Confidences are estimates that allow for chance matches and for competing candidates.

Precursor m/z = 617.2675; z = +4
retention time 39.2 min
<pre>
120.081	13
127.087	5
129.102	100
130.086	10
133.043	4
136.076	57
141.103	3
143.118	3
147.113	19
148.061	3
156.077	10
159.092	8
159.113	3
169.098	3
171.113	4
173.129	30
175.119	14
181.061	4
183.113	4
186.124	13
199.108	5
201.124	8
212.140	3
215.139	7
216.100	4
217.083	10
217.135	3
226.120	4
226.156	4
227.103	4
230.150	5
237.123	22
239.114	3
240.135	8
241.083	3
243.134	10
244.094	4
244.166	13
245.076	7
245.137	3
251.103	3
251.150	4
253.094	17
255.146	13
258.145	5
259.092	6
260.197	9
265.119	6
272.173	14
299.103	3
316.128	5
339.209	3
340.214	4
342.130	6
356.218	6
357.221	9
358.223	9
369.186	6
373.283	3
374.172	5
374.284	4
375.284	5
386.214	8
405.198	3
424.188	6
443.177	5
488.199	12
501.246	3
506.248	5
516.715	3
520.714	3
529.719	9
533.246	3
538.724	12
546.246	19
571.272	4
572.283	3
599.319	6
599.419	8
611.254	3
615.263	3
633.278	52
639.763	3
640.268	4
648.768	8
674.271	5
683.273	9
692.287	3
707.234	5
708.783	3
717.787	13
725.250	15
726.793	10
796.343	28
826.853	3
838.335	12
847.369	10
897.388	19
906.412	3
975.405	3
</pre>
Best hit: HN[Deamidated]GGNEDIHTYGSSVTYSC[Carbamidomethyl]NPR (high)
Calculated mass: 2465.0302 Da | Error: +4.3 ppm | Matched intensity: 40% | Residues the ladder does not order: H1-N2, G3-D7, Y11-G12, S14-V15
Peak annotations: immonium Y at 136.076; y5+ at 633.278; y6+ at 796.343; y7+ at 897.388; y4+ at 546.246; b2+ at 253.094; b7+ at 725.250; y1+ at 175.119; y2+ at 272.173; y2-NH3+ at 255.146; b9++ at 488.199; b10++ at 538.724; b8+ at 838.335; b14-H2O++ at 726.793; b10-H2O++ at 529.719; b13-H2O++ at 683.273; b12++ at 648.768; y3+ at 386.214; y3-NH3+ at 369.186; b7-H2O+ at 707.234; immonium C(cam) at 133.043; b12-H2O++ isotope at 640.268; b12-H2O++ at 639.763; b11-H2O++ at 611.254; b13++ at 692.287; y9-H2O++ at 533.246; b16-H2O++ at 826.853; y5-H2O+ at 615.263

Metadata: The digestion used trypsin. Spectra were acquired by HCD fragmentation; the instrument was Q Exactive.